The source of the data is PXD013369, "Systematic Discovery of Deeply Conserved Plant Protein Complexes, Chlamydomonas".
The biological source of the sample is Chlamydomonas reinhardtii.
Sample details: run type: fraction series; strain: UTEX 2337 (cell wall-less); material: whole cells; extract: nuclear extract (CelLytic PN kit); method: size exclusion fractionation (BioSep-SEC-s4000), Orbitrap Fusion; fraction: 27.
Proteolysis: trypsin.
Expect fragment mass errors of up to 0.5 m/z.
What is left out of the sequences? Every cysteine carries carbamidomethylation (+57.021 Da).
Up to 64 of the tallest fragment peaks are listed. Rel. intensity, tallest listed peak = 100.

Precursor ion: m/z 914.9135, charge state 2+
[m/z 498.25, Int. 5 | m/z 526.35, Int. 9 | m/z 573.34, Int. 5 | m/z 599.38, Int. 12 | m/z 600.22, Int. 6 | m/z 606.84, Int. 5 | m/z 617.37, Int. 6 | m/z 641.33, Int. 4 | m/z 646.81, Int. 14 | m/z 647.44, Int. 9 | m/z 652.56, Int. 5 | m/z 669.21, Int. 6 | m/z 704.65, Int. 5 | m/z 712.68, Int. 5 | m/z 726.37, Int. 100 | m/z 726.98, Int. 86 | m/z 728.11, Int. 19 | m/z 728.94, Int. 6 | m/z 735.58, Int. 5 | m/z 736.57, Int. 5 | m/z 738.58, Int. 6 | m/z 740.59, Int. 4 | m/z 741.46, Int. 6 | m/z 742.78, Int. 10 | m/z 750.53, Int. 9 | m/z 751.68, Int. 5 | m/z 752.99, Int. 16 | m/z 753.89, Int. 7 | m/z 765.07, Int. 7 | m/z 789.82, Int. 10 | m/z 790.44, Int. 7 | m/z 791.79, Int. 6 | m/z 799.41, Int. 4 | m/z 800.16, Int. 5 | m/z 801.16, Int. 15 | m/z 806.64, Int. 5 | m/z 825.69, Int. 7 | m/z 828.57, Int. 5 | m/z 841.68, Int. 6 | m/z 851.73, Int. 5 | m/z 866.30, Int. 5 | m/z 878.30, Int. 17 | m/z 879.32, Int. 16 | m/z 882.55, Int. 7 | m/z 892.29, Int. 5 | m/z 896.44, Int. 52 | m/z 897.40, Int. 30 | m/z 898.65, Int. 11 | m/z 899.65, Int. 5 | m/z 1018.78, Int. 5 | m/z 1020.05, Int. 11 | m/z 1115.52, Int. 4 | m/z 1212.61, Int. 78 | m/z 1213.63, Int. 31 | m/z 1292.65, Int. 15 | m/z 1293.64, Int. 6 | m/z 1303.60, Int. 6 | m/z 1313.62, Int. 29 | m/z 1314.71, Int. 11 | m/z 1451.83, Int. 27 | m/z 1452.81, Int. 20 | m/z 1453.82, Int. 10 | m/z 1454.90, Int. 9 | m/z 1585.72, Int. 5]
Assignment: EVTWTPDAQCDPNAPK
Posterior probability: 99%
Competing matches: none
Mods: only the fixed ones | Formula: C78H117N21O28S | Calculated monoisotopic mass: 1827.8098 Da | Explained intensity: 28% | Bond coverage: 7 of 15 | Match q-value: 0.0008 | Precursor neutral mass: 1827.812 Da
Ion assignments:
* 498.25 = b_4-H2O
* 526.35 = y_5
* 599.38 = b_5-H2O
* 600.22 = b_5-H2O M+1
* 606.84 = y_11^2
* 617.37 = b_5
* 641.33 = y_6
* 750.53 = y_13^2
* 801.16 = y_14^2 or y_7
* 882.55 = b_8-H2O
* 1115.52 = y_10
* 1212.61 = y_11
* 1213.63 = y_11 M+1
* 1303.60 = b_11
* 1313.62 = y_12
* 1314.71 = y_12 M+1
* 1585.72 = b_14